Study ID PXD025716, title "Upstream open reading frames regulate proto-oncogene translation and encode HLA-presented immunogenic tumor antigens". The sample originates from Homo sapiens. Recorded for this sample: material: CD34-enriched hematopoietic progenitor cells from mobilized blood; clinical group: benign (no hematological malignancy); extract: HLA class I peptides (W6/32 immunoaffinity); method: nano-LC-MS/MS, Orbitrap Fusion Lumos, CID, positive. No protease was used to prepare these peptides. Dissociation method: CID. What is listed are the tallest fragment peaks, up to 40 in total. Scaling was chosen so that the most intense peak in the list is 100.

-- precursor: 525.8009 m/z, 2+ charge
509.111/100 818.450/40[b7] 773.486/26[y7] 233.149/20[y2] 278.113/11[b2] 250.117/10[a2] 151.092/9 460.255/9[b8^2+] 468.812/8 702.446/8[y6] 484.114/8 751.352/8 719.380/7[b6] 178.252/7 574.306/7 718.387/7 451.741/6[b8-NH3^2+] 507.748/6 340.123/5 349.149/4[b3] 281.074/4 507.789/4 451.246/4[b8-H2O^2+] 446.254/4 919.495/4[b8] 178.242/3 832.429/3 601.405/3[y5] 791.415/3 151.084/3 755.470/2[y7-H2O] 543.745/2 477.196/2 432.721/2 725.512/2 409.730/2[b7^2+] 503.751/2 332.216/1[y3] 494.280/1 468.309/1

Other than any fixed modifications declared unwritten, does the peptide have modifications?
No, none to report.

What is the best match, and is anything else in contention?
NYATRIVTL
Chance of being right: 0.99
Lower-ranked matches: nothing close

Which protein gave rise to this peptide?
Dual E2 ubiquitin-conjugating enzyme/E3 ubiquitin-protein ligase BIRC6 (BIRC6, Q9NR09), residues 831 to 839.

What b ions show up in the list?
b2, b3, b6, b7 and b8.